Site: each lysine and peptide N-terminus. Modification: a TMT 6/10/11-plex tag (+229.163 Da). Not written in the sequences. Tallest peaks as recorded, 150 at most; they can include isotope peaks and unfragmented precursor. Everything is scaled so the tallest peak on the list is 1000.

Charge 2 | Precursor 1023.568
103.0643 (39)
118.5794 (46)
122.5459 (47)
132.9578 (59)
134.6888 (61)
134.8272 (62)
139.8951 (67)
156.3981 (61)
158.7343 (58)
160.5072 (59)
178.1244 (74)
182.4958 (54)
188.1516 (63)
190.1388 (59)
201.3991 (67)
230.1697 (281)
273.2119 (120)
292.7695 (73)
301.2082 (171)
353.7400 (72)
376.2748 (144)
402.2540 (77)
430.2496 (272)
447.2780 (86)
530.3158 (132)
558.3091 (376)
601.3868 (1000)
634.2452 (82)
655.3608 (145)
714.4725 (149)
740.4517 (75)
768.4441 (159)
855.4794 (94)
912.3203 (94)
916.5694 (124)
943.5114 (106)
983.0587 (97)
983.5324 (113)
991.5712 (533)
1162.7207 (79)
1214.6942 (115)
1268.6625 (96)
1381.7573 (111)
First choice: AEQPISQM[Oxidation]TTLPQK, probability 0.99
Formula: C83[13C]8H154N20[15N]2O28S
Monoisotopic mass: 2045.1233 Da
Bond coverage: 11 of 13
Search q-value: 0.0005
Measured neutral mass: 2045.121 Da
Order taken from the database: P12-Q13
Annotation:
376.27 → y1
601.39 → y3
714.47 → y4
916.57 → y6
301.21 → b1
430.25 → b2
558.31 → b3
655.36 → b4
768.44 → b5
855.48 → b6
983.53 → b7
1214.69 → y9-CH4SO
1268.66 → b10-CH4SO
1381.76 → b11-CH4SO
273.21 → a1
402.25 → a2
530.32 → a3
740.45 → a5
991.57 → precursor-CH4SO²⁺
230.17 → tag ion

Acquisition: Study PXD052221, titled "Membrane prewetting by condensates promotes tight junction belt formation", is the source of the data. Species sampled: Canis lupus familiaris. Sample conditions: strain: MDCK-II. Digestion enzyme: trypsin. The measurements were made on Orbitrap Fusion Lumos.